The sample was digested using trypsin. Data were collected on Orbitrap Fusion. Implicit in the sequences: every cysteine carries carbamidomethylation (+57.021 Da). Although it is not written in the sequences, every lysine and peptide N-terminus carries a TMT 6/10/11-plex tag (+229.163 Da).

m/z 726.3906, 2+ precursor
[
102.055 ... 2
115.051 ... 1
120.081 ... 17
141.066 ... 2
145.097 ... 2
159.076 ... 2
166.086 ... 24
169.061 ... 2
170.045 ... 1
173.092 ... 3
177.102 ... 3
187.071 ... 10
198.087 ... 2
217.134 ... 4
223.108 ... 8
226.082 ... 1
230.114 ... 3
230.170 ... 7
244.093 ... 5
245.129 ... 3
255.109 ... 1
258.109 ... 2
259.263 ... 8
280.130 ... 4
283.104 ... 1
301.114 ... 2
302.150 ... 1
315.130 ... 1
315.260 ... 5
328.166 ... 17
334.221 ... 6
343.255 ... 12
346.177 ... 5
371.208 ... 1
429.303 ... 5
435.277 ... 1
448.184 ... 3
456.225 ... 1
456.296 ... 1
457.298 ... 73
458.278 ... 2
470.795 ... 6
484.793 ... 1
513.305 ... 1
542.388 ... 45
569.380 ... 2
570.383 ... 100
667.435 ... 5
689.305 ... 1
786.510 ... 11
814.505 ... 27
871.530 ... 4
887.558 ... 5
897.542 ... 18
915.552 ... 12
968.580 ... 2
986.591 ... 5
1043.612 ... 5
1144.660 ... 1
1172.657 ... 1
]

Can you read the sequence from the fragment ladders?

Precursor record: m/z 726.3906 | charge 2+ | neutral mass 1450.767 Da.

y ions in order from the C-terminus, measured from water plus a proton (19.018):
y1 166.086: +147.068 = F
y2 223.108: +57.022 = G
y3 280.130: +57.022 = G
Last y -> MH+ (whole peptide): 1171.64 = an open gap

The b series is read from the N-terminus and starts from a proton (1.007):
b1 343.255: +342.248 = L/I with the terminal +229.16
b2 457.298: +114.043 = N
b3 570.383: +113.085 = L/I
b4 667.435: +97.052 = P
b5 814.505: +147.070 = F
b6 915.552: +101.047 = T
b7 986.591: +71.039 = A
b8 1043.612: +57.021 = G
b9 1172.657: +129.045 = E
Going from the last b ion to the whole peptide (MH+ minus water): 261.11 = a gap, perhaps F + N

The matched peptide reads LNIPFTAGEGGF and has a calculated mass of 1450.766 Da. The steps do not tell L from I, so the letters chosen there are not shown by the ladders.

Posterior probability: 99%
Fragment assignments: y1+ at 166.086; y2+ at 223.108; y3+ at 280.130; b1+ at 343.255; b2+ at 457.298; b3+ at 570.383; b4+ at 667.435; b5+ at 814.505; b6+ at 915.552; b7+ at 986.591; b8+ at 1043.612; b9+ at 1172.657; y5-H2O+ at 448.184; b6-H2O+ at 897.542; b7-H2O+ at 968.580; a1+ at 315.260; a2+ at 429.303; a3+ at 542.388; a5+ at 786.510; a6+ at 887.558; a9+ at 1144.660; int. GG at 115.051; int. TA-CO at 145.097; int. GE-CO at 159.076; int. GE-H2O at 169.061; int. TA at 173.092; int. GE at 187.071; int. PF-CO at 217.134; int. GEG-H2O at 226.082; int. TAG at 230.114; int. GEG at 244.093; int. PF at 245.129; int. AGE at 258.109; int. GEGG at 301.114; int. AGEG at 315.130; int. PFT-H2O at 328.166; int. PFT at 346.177; imm E at 102.055; imm F at 120.081; whole tag at 230.170